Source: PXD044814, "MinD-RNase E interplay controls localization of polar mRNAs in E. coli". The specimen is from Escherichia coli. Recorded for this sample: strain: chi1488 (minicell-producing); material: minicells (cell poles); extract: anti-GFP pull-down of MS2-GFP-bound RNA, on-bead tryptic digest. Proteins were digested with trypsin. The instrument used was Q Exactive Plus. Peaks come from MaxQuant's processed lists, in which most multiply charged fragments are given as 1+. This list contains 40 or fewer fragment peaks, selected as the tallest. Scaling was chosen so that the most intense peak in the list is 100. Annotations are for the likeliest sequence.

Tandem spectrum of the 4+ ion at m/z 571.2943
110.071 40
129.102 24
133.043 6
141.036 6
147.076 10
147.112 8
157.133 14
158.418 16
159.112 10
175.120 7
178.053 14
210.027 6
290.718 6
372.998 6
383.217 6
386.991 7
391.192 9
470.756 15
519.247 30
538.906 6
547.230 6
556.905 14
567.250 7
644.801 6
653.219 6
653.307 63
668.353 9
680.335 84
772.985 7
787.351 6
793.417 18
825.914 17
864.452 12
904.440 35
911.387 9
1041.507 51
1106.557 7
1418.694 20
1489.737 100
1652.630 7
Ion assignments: y1 +R = 175.120 | y3 +SE = 391.192 | y4 +Q = 519.247 | y8 = 904.440 | y9 +H = 1041.507 | y11(2+) +TY = 653.307 | y12 +I = 1418.694 | y13 +A = 1489.737 | b6 = 567.250 | b7 +L = 680.335 | b8 +I = 793.417 | b9 +A = 864.452 | b16(2+) = 825.914 | y11-NH3(2+) = 644.801 | a2 = 159.112 | immonium H = 110.071
Match: SVAHGDLIAITYHSNALQSER (prob. 99%)
Modifications: none; Calculated monoisotopic mass: 2281.1451 Da; Mass error: +1.3 ppm; Species: Escherichia coli